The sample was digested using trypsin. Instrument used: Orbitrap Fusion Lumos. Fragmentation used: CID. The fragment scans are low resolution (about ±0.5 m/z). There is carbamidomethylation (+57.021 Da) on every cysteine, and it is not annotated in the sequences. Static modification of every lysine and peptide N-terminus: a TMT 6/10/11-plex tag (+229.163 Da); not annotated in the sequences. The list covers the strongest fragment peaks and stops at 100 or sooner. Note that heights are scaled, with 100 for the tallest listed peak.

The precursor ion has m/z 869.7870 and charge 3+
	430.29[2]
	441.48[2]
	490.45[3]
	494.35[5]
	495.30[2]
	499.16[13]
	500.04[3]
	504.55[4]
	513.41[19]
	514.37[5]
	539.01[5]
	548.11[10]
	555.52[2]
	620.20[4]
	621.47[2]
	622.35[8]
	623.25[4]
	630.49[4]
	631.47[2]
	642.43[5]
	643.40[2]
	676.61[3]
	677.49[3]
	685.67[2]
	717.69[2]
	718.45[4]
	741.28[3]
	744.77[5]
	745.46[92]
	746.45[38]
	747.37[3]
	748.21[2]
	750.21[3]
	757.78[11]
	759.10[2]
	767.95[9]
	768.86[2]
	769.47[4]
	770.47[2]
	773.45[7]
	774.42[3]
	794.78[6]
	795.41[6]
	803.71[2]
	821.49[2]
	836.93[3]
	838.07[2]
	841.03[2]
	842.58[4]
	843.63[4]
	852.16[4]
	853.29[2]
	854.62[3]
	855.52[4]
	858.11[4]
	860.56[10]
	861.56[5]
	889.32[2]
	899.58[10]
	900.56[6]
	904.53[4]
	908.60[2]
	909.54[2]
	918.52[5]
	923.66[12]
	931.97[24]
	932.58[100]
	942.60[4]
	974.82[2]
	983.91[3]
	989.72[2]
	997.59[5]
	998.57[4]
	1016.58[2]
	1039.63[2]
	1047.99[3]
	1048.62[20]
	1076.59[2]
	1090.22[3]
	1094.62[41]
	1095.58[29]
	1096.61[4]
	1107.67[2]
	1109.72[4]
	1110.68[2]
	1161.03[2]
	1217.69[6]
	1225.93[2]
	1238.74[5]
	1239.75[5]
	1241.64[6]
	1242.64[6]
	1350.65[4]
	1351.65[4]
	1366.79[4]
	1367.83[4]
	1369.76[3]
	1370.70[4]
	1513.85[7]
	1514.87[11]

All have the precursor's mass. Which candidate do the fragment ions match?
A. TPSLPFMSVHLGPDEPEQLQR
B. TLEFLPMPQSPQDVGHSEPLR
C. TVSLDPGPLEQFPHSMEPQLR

Select C (TVSLDPGPLEQFPHSMEPQLR). Number of matched b and y ions: 6 for A, 5 for B and 29 for C.

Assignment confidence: 99%
Assignments:
430.29: b2
499.16: y8²⁺ or b8²⁺
513.41: y4
514.37: y4 isotope
548.11: y9²⁺
630.49: b4
642.43: y5
643.40: y5 isotope
745.46: b5
746.45: b5 isotope
757.78: b12²⁺
773.45: y6
774.42: y6 isotope
842.58: b6
860.56: y7
861.56: y7 isotope
899.58: b7
900.56: b7 isotope
931.97: y16²⁺
997.59: y8
998.57: y8 isotope
1076.59: y9-H2O
1094.62: y9
1095.58: y9 isotope
1109.72: b9
1110.68: b9 isotope
1238.74: b10
1241.64: y10
1366.79: b11
1369.76: y11
1513.85: b12